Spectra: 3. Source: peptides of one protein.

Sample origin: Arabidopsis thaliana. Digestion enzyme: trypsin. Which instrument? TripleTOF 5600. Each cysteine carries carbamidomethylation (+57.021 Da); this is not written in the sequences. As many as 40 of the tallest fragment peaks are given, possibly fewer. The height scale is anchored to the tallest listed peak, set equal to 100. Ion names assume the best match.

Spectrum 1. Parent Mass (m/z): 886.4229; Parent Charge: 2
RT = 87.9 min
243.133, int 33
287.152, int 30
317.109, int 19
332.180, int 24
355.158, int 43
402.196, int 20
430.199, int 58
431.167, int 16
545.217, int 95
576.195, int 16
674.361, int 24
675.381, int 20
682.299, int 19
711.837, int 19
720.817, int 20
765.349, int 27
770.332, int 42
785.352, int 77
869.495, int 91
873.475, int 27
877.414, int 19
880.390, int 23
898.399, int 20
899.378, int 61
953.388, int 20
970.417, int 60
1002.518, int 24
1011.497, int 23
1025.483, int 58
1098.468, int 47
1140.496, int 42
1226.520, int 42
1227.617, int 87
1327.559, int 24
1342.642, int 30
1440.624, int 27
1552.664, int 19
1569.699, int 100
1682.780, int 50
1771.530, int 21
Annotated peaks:
332.180 → y3 +EIA
674.361 → y6 +QTL
873.475 → y8 +AQ
1002.518 → y9 +E
1227.617 → y11 +PQ
1342.642 → y12 +D
317.109 → b3 +NSD
430.199 → b4 +I
545.217 → b5 +D
770.332 → b7 +PQ
899.378 → b8 +E
970.417 → b9 +A
1098.468 → b10 +Q
1226.520 → b11 +Q
1327.559 → b12 +T
1569.699 → b14 +LE
1682.780 → b15 +I
953.388 → b9-NH3
1552.664 → b14-NH3
402.196 → a4
877.414 → parent-H2O 2+
243.133 → internal-LE
355.158 → internal-PQE
Top hit: NSDIDPQEAQQTLEIA (confident)

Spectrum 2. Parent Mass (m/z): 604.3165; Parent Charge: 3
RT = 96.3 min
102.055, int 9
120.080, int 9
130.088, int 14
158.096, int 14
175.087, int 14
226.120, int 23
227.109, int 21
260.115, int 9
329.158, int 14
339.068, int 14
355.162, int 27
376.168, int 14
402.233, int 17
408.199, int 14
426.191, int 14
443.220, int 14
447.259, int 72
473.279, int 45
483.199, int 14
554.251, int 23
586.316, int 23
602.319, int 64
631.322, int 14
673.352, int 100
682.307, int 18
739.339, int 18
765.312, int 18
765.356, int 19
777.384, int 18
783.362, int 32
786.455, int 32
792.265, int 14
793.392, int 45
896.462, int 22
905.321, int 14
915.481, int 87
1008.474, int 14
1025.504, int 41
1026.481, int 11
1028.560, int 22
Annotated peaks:
473.279 → y4
602.319 → y5 +E
673.352 → y6 +A
786.455 → y7 +I
915.481 → y8 +E
1028.560 → y9 +L
793.392 → y14 2+
226.120 → b2 +PQ
355.162 → b3 +E
426.191 → b4 +A
554.251 → b5 +Q
682.307 → b6 +Q
783.362 → b7 +T
896.462 → b8 +L
1025.504 → b9 +E
158.096 → y1-NH3
765.356 → b7-H2O
1008.474 → b9-NH3
102.055 → immonium E
Top hit: PQEAQQTLEIAEANLR (confident)

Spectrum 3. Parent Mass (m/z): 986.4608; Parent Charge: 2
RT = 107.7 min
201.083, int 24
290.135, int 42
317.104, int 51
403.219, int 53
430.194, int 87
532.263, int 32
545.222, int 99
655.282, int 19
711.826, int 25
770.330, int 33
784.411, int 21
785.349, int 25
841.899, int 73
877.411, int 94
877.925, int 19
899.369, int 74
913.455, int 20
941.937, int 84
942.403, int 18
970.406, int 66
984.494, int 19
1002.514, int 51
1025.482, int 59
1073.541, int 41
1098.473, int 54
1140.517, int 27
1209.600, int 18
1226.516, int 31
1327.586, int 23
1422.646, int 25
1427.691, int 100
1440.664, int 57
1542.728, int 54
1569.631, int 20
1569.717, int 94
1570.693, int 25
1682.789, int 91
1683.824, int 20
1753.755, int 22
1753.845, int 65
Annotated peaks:
290.135 → y3 +AEA
403.219 → y4 +I
532.263 → y5 +E
1002.514 → y9
1073.541 → y10 +A
1427.691 → y13 +PQE
1542.728 → y14 +D
317.104 → b3 +NSD
430.194 → b4 +I
545.222 → b5 +D
770.330 → b7 +PQ
899.369 → b8 +E
970.406 → b9 +A
1098.473 → b10 +Q
1226.516 → b11 +Q
1327.586 → b12 +T
1440.664 → b13 +L
1569.717 → b14 +E
1682.789 → b15 +I
1753.845 → b16 +A
201.083 → y2-H2O
984.494 → y9-H2O
1422.646 → b13-H2O
Top hit: NSDIDPQEAQQTLEIAEA (confident)

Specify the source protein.
ATP synthase epsilon chain, chloroplastic (atpE, P09468).

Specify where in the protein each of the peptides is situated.
NSDIDPQEAQQTLEIA (84-99), NSDIDPQEAQQTLEIAEA (84-101), PQEAQQTLEIAEANLR (89-104).

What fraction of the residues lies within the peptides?
Of the 132 residues in the protein, the peptides cover 21, or 16%.